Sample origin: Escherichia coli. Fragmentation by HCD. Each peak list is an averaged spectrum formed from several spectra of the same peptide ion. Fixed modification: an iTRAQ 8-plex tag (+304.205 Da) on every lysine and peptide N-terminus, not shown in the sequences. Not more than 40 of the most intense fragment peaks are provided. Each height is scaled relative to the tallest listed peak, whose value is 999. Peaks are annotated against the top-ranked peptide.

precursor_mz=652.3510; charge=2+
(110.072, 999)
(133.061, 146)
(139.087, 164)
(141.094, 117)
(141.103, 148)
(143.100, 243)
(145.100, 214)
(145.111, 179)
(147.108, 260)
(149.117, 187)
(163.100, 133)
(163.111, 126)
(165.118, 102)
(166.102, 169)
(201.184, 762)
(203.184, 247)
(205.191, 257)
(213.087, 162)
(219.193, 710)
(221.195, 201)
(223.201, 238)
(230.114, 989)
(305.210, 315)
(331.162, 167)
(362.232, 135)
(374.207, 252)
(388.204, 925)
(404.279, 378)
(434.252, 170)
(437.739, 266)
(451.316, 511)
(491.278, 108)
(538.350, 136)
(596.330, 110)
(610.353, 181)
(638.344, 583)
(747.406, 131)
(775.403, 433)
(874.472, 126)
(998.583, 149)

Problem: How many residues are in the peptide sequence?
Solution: Residues: 9.

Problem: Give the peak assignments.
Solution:
immonium H 110.072
y1 133.061
y2-NH3 213.087
y2 230.114
whole tag 305.210
y3 331.162
b4 2+ 388.204
b1 434.252
b5 2+ 437.739
b2 491.278
a3 610.353
b3 638.344
a4 747.406
b4 775.403
b5 874.472

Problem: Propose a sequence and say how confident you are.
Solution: {"EGFHVVTPN": "very high, 99%"}